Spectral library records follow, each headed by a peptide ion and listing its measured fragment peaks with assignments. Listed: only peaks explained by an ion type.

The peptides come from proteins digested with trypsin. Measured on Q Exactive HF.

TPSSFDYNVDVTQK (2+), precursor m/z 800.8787
120.081	45	imm(F)
129.102	95	y1-H2O
130.086	30	y1-NH3
136.076	100	imm(Y)
147.113	80	y1
157.097	22	int(PS-CO)
171.113	88	a2
185.092	37	int(PS)
199.108	80	b2
201.123	34	int(VT)
230.113	24	int(TQ)
258.144	27	a3
275.172	27	y2
355.160	27	b4-H2O
376.218	96	y3
590.314	39	y5
791.870	28	parent-H2O^2
803.424	45	y7
966.486	31	y8
1081.508	46	y9
1228.583	31	y10
1402.643	80	y12
Conf.: 0.99

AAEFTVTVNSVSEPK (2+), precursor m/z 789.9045
102.055	11	imm(E)
115.087	16	a2
120.081	18	imm(F)
129.102	22	y1-H2O
143.081	48	b2
173.128	7	int(TV-CO)
201.086	9	int(AE)
201.123	8	int(TV)
231.112	8	int(FT-H2O)
244.128	6	a3
244.164	49	y2
249.123	18	int(FT)
272.123	48	b3
348.155	6	int(AEF)
355.196	7	y3-H2O
460.240	20	y4
502.227	22	b5-H2O
601.297	6	b6-H2O
760.382	40	y7
859.450	30	y8
960.495	100	y9
1059.565	47	y10
1160.612	51	y11
1307.679	10	y12
Conf.: 0.99